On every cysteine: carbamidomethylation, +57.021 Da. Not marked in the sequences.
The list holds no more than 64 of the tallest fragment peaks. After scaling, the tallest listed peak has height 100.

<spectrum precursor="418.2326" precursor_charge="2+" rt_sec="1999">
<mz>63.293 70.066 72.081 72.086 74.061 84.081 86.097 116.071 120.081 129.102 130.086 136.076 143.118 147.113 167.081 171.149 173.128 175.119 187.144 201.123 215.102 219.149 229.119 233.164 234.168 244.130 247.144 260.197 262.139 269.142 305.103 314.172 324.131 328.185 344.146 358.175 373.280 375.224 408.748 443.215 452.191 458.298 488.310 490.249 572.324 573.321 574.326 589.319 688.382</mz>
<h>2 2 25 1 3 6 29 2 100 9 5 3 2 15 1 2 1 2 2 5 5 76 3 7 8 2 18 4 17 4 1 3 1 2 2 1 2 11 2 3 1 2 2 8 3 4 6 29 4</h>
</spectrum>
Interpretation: FVVDIDK - almost certain, 99%
PTMs: none | Calculated monoisotopic mass: 834.4487 Da | Intensity explained: 85% | Bond coverage: 6 of 6 | Taxon: Psylliodes chrysocephalus | Precursor neutral mass: 834.451 Da
Explained peaks: V immonium (72.08); K-NH3 immonium (84.08); L/I immonium (86.10); F immonium (120.08); y(1)-H2O (129.10); y(1)-NH3 (130.09); y(1) (147.11); internal DI-CO (201.12); internal VD (215.10); a(2) (219.15); internal DI (229.12); y(2)-H2O (244.13); b(2) (247.14); y(2) (262.14); internal VVD (314.17); internal VDI (328.19); internal DID (344.15); y(3) (375.22); internal VDID (443.22); y(4) (490.25); b(5) (574.33); y(5) (589.32); y(6) (688.38)

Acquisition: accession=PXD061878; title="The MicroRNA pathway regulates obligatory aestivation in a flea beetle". The origin of the sample is Psylliodes chrysocephalus. Experimental condition: material: whole body, adult females (pool of 4). Digestion: trypsin. The spectra come from Q Exactive, and fragmentation was by HCD.